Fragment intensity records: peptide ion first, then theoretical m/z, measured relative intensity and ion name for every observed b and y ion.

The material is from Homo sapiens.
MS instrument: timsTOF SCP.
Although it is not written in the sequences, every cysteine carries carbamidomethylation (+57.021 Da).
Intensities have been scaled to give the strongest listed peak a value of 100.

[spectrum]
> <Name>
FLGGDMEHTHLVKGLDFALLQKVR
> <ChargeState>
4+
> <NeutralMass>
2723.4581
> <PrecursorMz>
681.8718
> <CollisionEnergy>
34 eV
|Mass|RA|assignment|
|:---|:---|:---|
|261.160|45.2|b_2+|
|274.187|77.0|y_2+|
|318.181|40.5|b_3+|
|375.203|40.5|b_4+|
|402.282|39.7|y_3+|
|414.277|52.4|y_7++|
|487.811|34.1|y_8++|
|530.341|81.7|y_4+|
|563.243|42.8|b_10++|
|630.377|54.8|y_11++|
|643.425|41.3|y_5+|
|694.425|66.7|y_12++|
|743.959|45.2|y_13++|
|756.509|100.0|y_6+|
|761.877|47.6|b_14++|
|800.501|35.7|y_14++|
|818.419|50.8|b_15++|
|827.546|40.5|y_7+|
|869.030|52.4|y_15++|
|875.933|7.1|b_16++|
|919.554|73.0|y_16++|
|974.615|20.6|y_8+|
|984.985|51.6|b_18++|
|988.084|49.2|y_17++|
|1052.605|85.7|y_18++|
|1089.641|16.7|y_9+|
|1162.099|30.2|b_21++|
|1259.747|31.0|y_11+|

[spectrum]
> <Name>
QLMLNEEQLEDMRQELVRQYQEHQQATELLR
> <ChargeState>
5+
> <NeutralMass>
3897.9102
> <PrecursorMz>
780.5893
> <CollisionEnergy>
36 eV
|Mass|RA|assignment|
|:---|:---|:---|
|242.150|34.5|b_2+|
|373.190|64.3|b_3+|
|401.287|71.4|y_3+|
|479.769|97.6|y_8++|
|486.274|72.6|b_4+|
|530.330|64.3|y_4+|
|548.299|52.4|y_9++|
|600.317|64.3|b_5+|
|631.377|54.8|y_5+|
|702.414|100.0|y_6+|
|729.360|41.7|b_6+|
|822.410|60.7|y_13++|
|830.473|61.9|y_7+|
|900.461|41.7|y_14++|
|958.532|44.1|y_8+|
|1095.591|57.2|y_9+|
|1128.559|76.2|b_18++|
|1228.588|63.1|b_10+|

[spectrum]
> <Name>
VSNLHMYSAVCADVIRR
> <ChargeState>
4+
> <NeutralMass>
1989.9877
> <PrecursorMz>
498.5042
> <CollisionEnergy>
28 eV
|Mass|RA|assignment|
|:---|:---|:---|
|272.190|90.1|y_4++|
|414.235|44.6|b_4+|
|444.304|21.5|y_3+|
|445.237|49.6|y_7++|
|494.771|57.9|y_8++|
|530.290|50.4|y_9++|
|543.373|58.7|y_4+|
|551.294|43.0|b_5+|
|573.806|66.9|y_10++|
|655.338|100.0|y_11++|
|658.399|19.0|y_5+|
|682.334|62.0|b_6+|
|720.858|44.6|y_12++|
|729.437|19.0|y_6+|
|789.387|51.2|y_13++|
|889.467|16.5|y_7+|

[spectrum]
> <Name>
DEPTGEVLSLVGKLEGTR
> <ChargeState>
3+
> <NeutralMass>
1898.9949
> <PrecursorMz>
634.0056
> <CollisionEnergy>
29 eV
|Mass|RA|assignment|
|:---|:---|:---|
|245.077|60.7|b_2+|
|333.188|76.8|y_3+|
|380.719|50.0|y_7++|
|430.253|50.0|y_8++|
|462.231|42.0|y_4+|
|530.311|56.2|y_10++|
|586.854|63.4|y_11++|
|636.388|52.7|y_12++|
|700.909|45.5|y_13++|
|728.310|26.8|b_7+|
|729.420|70.6|y_14++|
|760.431|100.0|y_7+|
|779.944|49.1|y_15++|
|784.414|55.4|b_15++|
|828.470|30.3|y_16++|
|859.500|29.5|y_8+|
|1059.616|17.0|y_10+|

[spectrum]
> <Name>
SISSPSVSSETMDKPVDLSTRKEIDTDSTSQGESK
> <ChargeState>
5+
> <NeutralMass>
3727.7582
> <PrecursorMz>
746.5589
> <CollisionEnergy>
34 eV
|Mass|RA|assignment|
|:---|:---|:---|
|288.155|28.4|b_3+|
|363.187|21.6|y_3+|
|420.209|37.5|y_4+|
|548.267|17.0|y_5+|
|635.299|20.5|y_6+|
|736.347|26.1|y_7+|
|745.373|100.0|b_8+|
|823.379|25.0|y_8+|
|938.406|13.6|y_9+|
|1039.454|11.4|y_10+|
|1062.495|31.8|b_11+|

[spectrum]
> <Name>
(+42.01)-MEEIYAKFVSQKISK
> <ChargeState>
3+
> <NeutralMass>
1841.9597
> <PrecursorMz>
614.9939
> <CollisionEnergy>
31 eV
|Mass|RA|assignment|
|:---|:---|:---|
|234.145|33.1|y_2+|
|303.101|62.1|b_2+|
|345.711|37.4|y_6++|
|347.229|53.6|y_3+|
|395.245|45.8|y_7++|
|432.144|15.1|b_3+|
|475.324|15.1|y_4+|
|532.827|89.7|y_9++|
|545.228|42.2|b_4+|
|568.345|83.2|y_10++|
|603.382|42.8|y_5+|
|649.877|13.9|y_11++|
|690.414|51.8|y_6+|
|706.419|78.3|y_12++|
|708.291|27.7|b_5+|
|770.940|26.5|y_13++|
|789.483|39.8|y_7+|
|805.418|24.7|b_13++|
|835.462|100.0|y_14++|
|907.423|13.3|b_7+|
|936.551|52.4|y_8+|
|1054.491|18.1|b_8+|

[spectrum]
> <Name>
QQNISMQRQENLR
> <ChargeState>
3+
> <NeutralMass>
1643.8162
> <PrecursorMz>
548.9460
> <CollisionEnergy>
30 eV
|Mass|RA|assignment|
|:---|:---|:---|
|257.124|26.0|b_2+|
|288.203|7.7|y_2+|
|371.167|9.8|b_3+|
|402.246|12.4|y_3+|
|408.228|19.4|y_6++|
|472.257|20.4|y_7++|
|484.251|6.6|b_4+|
|531.289|7.7|y_4+|
|537.777|48.0|y_8++|
|571.283|4.9|b_5+|
|581.293|100.0|y_9++|
|637.835|40.3|y_10++|
|659.347|28.6|y_5+|
|679.318|2.1|b_11++|
|694.857|57.6|y_11++|
|702.324|6.8|b_6+|
|735.860|15.2|b_12++|
|758.886|8.4|y_12++|
|830.383|8.9|b_7+|
|943.507|5.9|y_7+|

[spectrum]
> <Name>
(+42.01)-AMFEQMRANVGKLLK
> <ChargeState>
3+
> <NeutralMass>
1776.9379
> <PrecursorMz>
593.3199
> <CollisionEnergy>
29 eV
|Mass|RA|assignment|
|:---|:---|:---|
|245.095|27.5|b_2+|
|373.281|97.5|y_3+|
|392.164|27.5|b_3+|
|499.827|98.7|y_9++|
|521.206|36.3|b_4+|
|558.397|87.5|y_5+|
|565.347|63.8|y_10++|
|629.377|80.0|y_11++|
|649.265|57.5|b_5+|
|693.898|100.0|y_12++|
|767.432|85.0|y_13++|
|816.423|37.5|b_14++|
|832.952|81.2|y_14++|

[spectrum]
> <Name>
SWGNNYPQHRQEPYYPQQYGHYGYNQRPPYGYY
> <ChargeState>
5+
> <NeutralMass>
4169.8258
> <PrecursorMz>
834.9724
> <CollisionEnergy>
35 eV
|Mass|RA|assignment|
|:---|:---|:---|
|274.119|45.5|b_2+|
|331.140|14.1|b_3+|
|345.145|54.5|y_2+|
|445.183|30.3|b_4+|
|565.229|62.6|y_4+|
|579.272|10.1|y_9++|
|662.282|70.7|y_5+|
|684.813|59.6|b_11++|
|722.289|67.7|b_6+|
|749.335|79.8|b_12++|
|759.335|26.3|y_6+|
|879.393|49.5|b_14++|
|915.436|9.1|y_7+|
|947.401|78.8|b_8+|
|949.418|18.2|y_15++|
|960.924|100.0|b_15++|
|1013.448|28.3|y_16++|
|1077.477|54.5|y_17++|
|1126.003|48.5|y_18++|